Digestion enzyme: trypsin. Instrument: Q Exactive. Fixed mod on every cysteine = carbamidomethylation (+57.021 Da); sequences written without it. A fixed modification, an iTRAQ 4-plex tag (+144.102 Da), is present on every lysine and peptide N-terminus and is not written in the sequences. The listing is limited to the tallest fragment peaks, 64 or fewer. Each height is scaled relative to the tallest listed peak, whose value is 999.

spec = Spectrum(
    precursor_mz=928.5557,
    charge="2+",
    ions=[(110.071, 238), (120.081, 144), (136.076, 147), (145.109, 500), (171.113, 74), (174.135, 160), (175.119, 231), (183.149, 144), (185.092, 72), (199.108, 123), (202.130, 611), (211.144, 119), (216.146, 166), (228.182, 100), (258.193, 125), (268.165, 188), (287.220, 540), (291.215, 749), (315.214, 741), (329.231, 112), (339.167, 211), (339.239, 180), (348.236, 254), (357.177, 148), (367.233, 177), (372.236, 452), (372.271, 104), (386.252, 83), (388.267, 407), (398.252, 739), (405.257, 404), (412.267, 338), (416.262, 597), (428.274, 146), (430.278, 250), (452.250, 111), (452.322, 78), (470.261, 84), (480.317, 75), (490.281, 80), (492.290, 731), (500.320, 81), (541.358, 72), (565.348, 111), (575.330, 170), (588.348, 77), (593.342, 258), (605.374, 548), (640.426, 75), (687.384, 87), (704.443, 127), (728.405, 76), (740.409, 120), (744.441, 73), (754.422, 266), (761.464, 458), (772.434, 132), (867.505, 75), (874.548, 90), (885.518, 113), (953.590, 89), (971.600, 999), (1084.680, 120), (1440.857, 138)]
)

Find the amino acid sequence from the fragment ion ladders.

The precursor's neutral mass is 1855.097 Da, given m/z 928.5557 and charge 2+.

y series (read from the C-terminus; start 19.018, water plus a proton):
y1 291.215: +272.197 = K(+144.10)
y2 348.236: +57.021 = G
y3 405.257: +57.021 = G
y4 492.290: +87.033 = S
y5 605.374: +113.084 = L/I
y6 704.443: +99.069 = V
y7 761.464: +57.021 = G
y8 874.548: +113.084 = L/I
y9 971.600: +97.052 = P
y10 1084.680: +113.080 = L/I
y? 1440.857: +356.177 = an unread stretch
Spacing between the final y ion and MH+: 415.25 = a gap that fits D + R, after taking off the terminal +144.10 (order open)

From a start of one proton (1.007), the b ions read from the N-terminal end:
b1 202.130: +201.123 = G with the terminal +144.10
b2 315.214: +113.084 = L/I
b3 416.262: +101.048 = T
b? 772.434: +356.172 = an unread stretch
b? 885.518: +113.084 = L/I

Combined: GLT[356.172 Da]LPLGVLSGGK. These steps give only the mass of each gap. Each L may be isoleucine.

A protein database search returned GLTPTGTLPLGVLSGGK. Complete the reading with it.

PTGT weighs 356.170, for the gap of 356.172.
Total: 1855.102 Da calculated, 1855.097 Da from the precursor.

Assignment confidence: 99%
Interpreted peaks:
145.11  tag ion
171.11  int(LG)
174.14  a1
183.15  int(LP-CO)
199.11  int(TP)
202.13  b1
211.14  int(LP)
268.17  int(PLG)
287.22  a2
291.22  y1
315.21  b2
348.24  y2
357.18  int(TPTG)
367.23  int(PLGV)
388.27  a3
398.25  b3-H2O
405.26  y3
416.26  b3
470.26  int(PTGTL)
480.32  int(PLGVL)
492.29  y4
588.35  y5-NH3
605.37  y5
704.44  y6
744.44  y7-NH3
754.42  b7-H2O
761.46  y7
772.43  b7
867.51  b8-H2O
874.55  y8
885.52  b8
953.59  y9-H2O
971.60  y9
1084.68  y10
1440.86  y14